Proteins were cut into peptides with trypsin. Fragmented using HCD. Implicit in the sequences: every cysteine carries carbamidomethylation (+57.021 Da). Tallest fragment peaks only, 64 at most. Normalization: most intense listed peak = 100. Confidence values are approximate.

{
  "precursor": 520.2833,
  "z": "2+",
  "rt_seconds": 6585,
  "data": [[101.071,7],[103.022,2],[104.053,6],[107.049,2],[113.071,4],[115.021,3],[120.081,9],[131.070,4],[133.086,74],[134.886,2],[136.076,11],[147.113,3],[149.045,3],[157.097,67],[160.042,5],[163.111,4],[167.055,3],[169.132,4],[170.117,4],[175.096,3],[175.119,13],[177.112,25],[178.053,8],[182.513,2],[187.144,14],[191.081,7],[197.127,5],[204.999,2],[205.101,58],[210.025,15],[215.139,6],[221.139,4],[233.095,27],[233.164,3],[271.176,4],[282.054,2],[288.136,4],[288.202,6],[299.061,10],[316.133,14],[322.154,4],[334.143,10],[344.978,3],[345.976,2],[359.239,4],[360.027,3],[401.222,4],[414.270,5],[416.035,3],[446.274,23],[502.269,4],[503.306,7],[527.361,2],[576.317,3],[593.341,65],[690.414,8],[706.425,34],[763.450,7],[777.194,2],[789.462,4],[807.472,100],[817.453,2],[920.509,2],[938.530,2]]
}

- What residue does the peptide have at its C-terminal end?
  Arginine (R)

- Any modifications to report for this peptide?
  None to report.

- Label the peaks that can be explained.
  imm(M) at 104.05; imm(F) at 120.08; y1 at 175.12; internal TL-CO at 187.14; internal TL-H2O at 197.13; a2 at 205.10; internal TL at 215.14; b2 at 233.10; y2-NH3 at 271.18; y2 at 288.20; b3-H2O at 316.13; b3 at 334.14; y3 at 359.24; y4 at 446.27; y5-NH3 at 576.32; y5 at 593.34; y6 at 706.43; y7-H2O at 789.46; y7 at 807.47; y8-H2O at 920.51

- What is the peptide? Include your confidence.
  TMTLFSALR
Conf.: almost certain
Next best: none close